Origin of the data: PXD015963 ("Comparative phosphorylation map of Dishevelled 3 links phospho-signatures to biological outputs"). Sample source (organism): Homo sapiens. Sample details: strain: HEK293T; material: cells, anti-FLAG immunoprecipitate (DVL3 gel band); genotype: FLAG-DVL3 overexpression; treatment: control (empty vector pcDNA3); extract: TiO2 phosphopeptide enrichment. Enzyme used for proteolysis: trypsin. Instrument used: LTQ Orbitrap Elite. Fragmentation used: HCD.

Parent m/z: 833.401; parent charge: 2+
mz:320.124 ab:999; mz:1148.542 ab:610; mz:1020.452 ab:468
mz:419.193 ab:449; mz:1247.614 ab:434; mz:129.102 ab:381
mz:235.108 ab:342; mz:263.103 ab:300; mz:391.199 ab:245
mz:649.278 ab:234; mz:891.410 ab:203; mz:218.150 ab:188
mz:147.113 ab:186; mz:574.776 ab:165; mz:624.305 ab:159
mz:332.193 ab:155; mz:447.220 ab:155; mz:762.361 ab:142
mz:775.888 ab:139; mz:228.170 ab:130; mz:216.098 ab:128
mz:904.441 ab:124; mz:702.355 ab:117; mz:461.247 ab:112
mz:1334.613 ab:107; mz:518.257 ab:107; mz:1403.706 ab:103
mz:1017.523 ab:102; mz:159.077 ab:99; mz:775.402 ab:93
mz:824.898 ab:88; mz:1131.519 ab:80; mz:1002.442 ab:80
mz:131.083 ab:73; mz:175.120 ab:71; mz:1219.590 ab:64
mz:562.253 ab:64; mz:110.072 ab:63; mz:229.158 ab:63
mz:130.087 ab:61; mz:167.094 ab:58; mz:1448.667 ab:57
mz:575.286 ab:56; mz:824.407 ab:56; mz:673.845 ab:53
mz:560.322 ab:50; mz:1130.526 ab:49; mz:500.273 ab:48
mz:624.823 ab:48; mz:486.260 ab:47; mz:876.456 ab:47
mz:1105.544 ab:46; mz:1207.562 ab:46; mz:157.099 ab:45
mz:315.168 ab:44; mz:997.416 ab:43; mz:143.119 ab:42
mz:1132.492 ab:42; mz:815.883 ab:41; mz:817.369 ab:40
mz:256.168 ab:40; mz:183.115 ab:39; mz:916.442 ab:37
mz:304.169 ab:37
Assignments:
y(1)+ +K	147.113
y(2)+ +A	218.150
y(3)+ +N	332.193
y(4)+ +D	447.220
y(5)+ +D	562.253
y(6)+ +S	649.278
y(7)+ +I	762.361
y(8)+ +E	891.410
y(9)+ +E	1020.452
y(10)+ +K	1148.542
y(10)++	574.776
y(11)+ +V	1247.614
y(11)++	624.305
y(12)++ +V	673.845
y(13)+ +G	1403.706
y(13)++	702.355
y(14)++ +F	775.888
b(2)+ +DF	263.103
b(3)+ +G	320.124
b(4)+ +V	419.193
b(5)+ +V	518.257
b(7)+ +KE	775.402
b(8)+ +E	904.441
b(9)+ +I	1017.523
b(11)+ +SD	1219.590
b(12)+ +D	1334.613
b(13)+ +N	1448.667
y(1)-H2O+	129.102
y(1)-NH3+	130.087
y(3)-NH3+	315.168
y(9)-H2O+	1002.442
y(10)-H2O+	1130.526
y(10)-NH3+	1131.519
a(2)+	235.108
a(4)+	391.199
parent-H2O++	824.407
parent-NH3++	824.898
internal-GV	157.099
internal-VK	228.170
internal-GVV	256.168
internal-VKEE	486.260
internal-KEEI	500.273
Plausible peptides: {"DFGVVKEEISDDNAK": "high"}
Formula: C71H112N18O28
Theoretical neutral mass: 1664.7893 Da
Bond coverage: 14 of 14
From protein: Segment polarity protein dishevelled homolog DVL-3 (DVL3, Q92997)
Organism: Homo sapiens
Measured neutral mass: 1664.787 Da